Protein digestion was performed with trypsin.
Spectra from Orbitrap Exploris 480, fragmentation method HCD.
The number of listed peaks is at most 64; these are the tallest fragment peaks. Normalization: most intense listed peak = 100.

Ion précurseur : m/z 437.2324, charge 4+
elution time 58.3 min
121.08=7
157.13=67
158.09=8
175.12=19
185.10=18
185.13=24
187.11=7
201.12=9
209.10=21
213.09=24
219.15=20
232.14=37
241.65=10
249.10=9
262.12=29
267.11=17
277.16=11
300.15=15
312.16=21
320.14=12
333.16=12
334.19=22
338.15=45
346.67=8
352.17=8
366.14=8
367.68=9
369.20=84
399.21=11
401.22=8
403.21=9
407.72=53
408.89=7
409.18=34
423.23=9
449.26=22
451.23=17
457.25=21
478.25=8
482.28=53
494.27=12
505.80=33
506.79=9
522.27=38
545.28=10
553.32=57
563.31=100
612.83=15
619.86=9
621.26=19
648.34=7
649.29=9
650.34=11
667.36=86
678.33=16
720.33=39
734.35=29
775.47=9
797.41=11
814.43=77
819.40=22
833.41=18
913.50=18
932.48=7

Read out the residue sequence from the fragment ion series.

The precursor ion (m/z 437.2324, charge 4+) has a neutral mass of 1744.900 Da.

Stepping through the y ions from the C-terminus, beginning from water plus a proton (19.018):
y1 175.12: +156.10 = R
y2 232.14: +57.02 = G
y3 369.20: +137.06 = H
y4 482.28: +113.08 = L/I
y5 553.32: +71.04 = A
y6 667.36: +114.04 = N
y7 814.43: +147.07 = F
y8 913.50: +99.07 = V
Beyond the last y ion, up to the whole peptide (MH+): 832.41 = a gap, left open

b series (read from the N-terminus; start 1.007, a proton):
b2 185.13: +184.12 = perhaps A + L/I (order unknown)
b4 451.23: +266.10 = perhaps E + H (order unknown)
b5 522.27: +71.04 = A
b7 734.35: +212.08 = perhaps D + P (order unknown)
b8 833.41: +99.06 = V
b9 932.48: +99.07 = V

Partial sequence: [gap 184.12][gap 266.10]A[gap 212.08]VVFNALHGR. Each L may be isoleucine.

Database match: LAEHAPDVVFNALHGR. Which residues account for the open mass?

LA weighs 184.121, for the gap of 184.12.
EH weighs 266.102, for the gap of 266.10.
PD weighs 212.080, for the gap of 212.08.
Its calculated mass is 1744.901 Da, and the precursor gives 1744.900.

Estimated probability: 99%
Annotated peaks: [(157.13, "a2"), (158.09, "y1-NH3"), (175.12, "y1"), (185.10, "y3++"), (185.13, "b2"), (209.10, "internal HA"), (213.09, "internal PD"), (232.14, "y2"), (241.65, "y4++"), (249.10, "internal EH-H2O"), (262.12, "internal FN"), (267.11, "internal EH"), (277.16, "y5++"), (312.16, "internal PDV"), (320.14, "internal AEH-H2O"), (333.16, "internal FNA"), (334.19, "y6++"), (338.15, "internal AEH"), (352.17, "y3-NH3"), (367.68, "b7++"), (369.20, "y3"), (399.21, "y7-NH3++"), (407.72, "y7++"), (408.89, "y11+++"), (409.18, "internal AEHA"), (423.23, "a4"), (451.23, "b4"), (457.25, "y8++"), (478.25, "y13+++"), (482.28, "y4"), (494.27, "a5"), (522.27, "b5"), (553.32, "y5"), (612.83, "y11++"), (648.34, "y12++"), (650.34, "y6-NH3"), (667.36, "y6"), (734.35, "b7"), (797.41, "y7-NH3"), (814.43, "y7"), (833.41, "b8"), (913.50, "y8"), (932.48, "b9")]